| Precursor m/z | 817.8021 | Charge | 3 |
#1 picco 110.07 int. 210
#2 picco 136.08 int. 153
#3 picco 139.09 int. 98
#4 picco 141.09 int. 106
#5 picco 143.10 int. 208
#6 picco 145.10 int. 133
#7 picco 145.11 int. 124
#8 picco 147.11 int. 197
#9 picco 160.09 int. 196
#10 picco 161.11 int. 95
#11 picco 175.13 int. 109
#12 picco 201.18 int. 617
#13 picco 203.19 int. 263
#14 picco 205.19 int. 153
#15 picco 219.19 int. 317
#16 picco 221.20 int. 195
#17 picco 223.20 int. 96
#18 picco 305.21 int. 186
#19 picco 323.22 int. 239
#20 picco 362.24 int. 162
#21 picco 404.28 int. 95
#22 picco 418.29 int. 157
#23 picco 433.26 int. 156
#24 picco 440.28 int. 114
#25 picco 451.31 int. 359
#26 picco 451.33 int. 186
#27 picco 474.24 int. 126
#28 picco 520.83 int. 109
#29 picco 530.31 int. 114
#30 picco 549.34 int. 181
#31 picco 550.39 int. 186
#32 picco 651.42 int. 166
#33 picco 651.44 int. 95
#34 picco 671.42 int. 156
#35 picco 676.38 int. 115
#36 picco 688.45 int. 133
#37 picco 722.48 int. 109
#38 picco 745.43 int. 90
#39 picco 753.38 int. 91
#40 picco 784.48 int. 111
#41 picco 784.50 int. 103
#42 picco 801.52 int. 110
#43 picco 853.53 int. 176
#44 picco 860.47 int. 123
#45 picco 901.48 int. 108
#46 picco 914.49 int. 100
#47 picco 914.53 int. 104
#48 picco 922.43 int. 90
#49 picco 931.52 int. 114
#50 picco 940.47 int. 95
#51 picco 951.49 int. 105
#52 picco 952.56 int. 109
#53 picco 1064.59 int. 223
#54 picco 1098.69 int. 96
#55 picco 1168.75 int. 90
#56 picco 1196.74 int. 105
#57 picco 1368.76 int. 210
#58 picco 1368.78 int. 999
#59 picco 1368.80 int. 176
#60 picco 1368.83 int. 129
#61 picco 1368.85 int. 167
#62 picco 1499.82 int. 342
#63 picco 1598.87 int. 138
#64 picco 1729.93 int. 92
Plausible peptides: {"(+304.21)-LNRLPAAGVGDMVMATVK(+304.21)": 0.99}
Molecular formula: C93[13C]14H187N29[15N]2O29S2; Explained intensity: 27%; Backbone bonds with an ion: 12 of 17; Protein: Large ribosomal subunit protein uL14 (Rpl23, P62830); Organism: Mus musculus; Neutral mass: 2450.384 Da; Order taken from the database: N2-R3, P5-A7, G10-D11, V17-K18
Interpreted peaks: 550.39 = y2, 651.44 = y3, 722.48 = y4, 853.53 = y5, 952.56 = y6, 418.29 = b1, 688.45 = b3, 801.52 = b4, 520.83 = b7^2, 549.34 = b8^2, 1196.74 = b9, 1368.80 = b11, 1499.82 = b12, 1598.87 = b13, 1729.93 = b14, 671.42 = b3-NH3, 784.50 = b4-NH3, 676.38 = b11-NH3^2, 1168.75 = a9, 305.21 = whole tag

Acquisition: Source organism: Mus musculus. The sample: material: cultured fibroblast cells; time: 24 h treatment; medium: DMEM with 10% fetal bovine serum; mixed in run: normal NIH-3T3 and Ras-transformed NIH-3T3 cells treated with vehicle (DMSO), geldanamycin, PU-H71 or pochoxime A. Protease: trypsin. Instrument for these spectra: TripleTOF 5600.